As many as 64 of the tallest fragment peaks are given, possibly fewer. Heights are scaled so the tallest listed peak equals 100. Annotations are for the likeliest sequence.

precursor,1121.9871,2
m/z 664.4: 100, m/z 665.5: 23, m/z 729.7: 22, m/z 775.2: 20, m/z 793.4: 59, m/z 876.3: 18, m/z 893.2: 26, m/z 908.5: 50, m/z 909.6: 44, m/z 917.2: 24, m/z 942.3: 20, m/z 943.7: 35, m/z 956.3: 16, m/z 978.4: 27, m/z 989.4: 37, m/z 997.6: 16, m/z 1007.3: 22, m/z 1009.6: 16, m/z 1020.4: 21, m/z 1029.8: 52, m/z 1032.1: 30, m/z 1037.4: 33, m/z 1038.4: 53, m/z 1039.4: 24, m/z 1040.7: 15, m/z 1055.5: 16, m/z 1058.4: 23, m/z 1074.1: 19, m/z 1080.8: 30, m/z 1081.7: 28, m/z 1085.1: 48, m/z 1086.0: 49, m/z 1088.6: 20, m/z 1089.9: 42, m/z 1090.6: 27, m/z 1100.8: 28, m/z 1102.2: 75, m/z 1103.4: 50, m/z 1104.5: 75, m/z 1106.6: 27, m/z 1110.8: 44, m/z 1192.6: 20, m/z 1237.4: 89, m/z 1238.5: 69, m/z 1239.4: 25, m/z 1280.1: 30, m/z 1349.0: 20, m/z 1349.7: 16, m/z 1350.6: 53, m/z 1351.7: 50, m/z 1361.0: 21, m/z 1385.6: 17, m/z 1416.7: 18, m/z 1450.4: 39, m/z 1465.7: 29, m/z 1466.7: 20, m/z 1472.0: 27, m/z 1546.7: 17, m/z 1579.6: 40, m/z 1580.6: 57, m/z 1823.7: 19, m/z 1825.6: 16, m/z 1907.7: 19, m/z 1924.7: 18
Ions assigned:
- y6, 664.4
- y6 isotope, 665.5
- y7, 793.4
- b8-NH3, 876.3
- b8, 893.2
- y8, 908.5
- a9, 978.4
- b9-NH3, 989.4
- y9-NH3 or y18-H2O++, 1020.4
- y18++, 1029.8
- y9, 1037.4
- y11, 1237.4
- y11 isotope, 1238.5
- y12, 1350.6
- y12 isotope, 1351.7
- b13, 1450.4
- y13, 1465.7
- y13 isotope, 1466.7
- y14 or b14, 1579.6
- y16, 1823.7
- b17-NH3, 1907.7
- b17, 1924.7
Match: ANSM(ox)DENDLLSEDEPTFTAK [firm, 99%]
PTMs: oxidation on M4 | Chemical formula: C92H143N23O40S | Monoisotopic mass: 2241.9583 Da | Mass error: +0.6 ppm | Matched intensity: 42% | Cleavages seen: 10 of 19 | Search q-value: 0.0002 | Observed mass: 2241.960 Da

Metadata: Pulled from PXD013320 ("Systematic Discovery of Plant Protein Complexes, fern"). The sample under study is from Ceratopteris richardii. Recorded for this sample: run type: fraction series; material: frond extract; extract: native extract, size exclusion chromatography. Enzymatic digestion was performed using trypsin. Analysis was carried out on Orbitrap Fusion. Fragments were measured at unit resolution, so match them within 0.5 m/z.